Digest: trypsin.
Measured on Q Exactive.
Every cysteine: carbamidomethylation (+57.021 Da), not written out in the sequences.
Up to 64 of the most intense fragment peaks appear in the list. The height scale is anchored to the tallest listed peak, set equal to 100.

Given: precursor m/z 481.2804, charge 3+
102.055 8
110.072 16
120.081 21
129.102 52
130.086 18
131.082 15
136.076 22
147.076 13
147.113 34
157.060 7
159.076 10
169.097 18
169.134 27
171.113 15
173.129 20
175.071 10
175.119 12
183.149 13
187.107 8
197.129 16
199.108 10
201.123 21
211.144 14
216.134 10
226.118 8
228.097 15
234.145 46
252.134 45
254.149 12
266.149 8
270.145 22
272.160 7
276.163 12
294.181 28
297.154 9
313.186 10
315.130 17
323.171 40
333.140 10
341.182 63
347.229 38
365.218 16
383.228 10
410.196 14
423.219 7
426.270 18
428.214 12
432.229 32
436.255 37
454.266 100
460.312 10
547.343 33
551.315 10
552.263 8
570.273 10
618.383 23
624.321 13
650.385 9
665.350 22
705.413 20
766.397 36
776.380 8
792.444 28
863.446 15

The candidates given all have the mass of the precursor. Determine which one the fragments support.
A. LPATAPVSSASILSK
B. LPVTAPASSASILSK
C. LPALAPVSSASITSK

(A)

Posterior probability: 0.99
What each peak is:
y1-18: 129.102
y1-17: 130.086
y1: 147.113
a2: 183.149
b2: 211.144
y2-18: 216.134
y2: 234.145
internal PAT-18: 252.134
internal ASI-18: 254.149
internal PAT: 270.145
internal ASI: 272.160
internal SSAS: 333.140
internal PATA: 341.182
y3: 347.229
b4-18: 365.218
b4: 383.228
a5: 426.270
b5-18: 436.255
b5: 454.266
y4: 460.312
y5: 547.343
b6: 551.315
y6: 618.383
b7: 650.385
y7: 705.413
y8: 792.444